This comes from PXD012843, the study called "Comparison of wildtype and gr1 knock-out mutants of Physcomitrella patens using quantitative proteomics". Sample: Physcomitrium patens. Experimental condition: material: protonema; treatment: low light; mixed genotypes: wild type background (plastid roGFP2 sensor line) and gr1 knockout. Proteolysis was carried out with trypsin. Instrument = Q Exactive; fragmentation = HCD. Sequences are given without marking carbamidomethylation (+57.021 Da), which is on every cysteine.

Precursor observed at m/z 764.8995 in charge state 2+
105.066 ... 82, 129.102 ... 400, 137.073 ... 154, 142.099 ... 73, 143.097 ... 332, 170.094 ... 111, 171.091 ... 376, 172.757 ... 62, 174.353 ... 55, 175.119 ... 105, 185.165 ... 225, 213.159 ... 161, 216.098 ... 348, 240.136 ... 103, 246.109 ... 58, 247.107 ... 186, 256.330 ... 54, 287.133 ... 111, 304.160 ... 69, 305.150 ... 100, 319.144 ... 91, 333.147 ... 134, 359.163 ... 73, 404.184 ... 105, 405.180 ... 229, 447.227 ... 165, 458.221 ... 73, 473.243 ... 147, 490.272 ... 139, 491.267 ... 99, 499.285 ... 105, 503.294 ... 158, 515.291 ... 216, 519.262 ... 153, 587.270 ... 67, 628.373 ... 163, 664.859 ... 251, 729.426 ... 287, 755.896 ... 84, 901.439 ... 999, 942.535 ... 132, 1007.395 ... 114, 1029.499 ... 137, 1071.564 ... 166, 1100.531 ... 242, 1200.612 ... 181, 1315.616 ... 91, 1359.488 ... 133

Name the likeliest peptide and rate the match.
AEKEENVTLGPSVR, probability 99%

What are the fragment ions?
175.12 (y1), 458.22 (b4), 515.29 (y5), 587.27 (b5), 628.37 (y6), 664.86 (y12^2), 729.43 (y7), 755.90 (parent-18^2), 901.44 (b8), 942.54 (y9), 1071.56 (y10), 1200.61 (y11)
Probable second peptide in the scan: VLSQAQPEGDGATVR (2+), giving 213.16 (b2), 499.29 (b5), 503.29 (y5), 1100.53 (y11), 1315.62 (y13)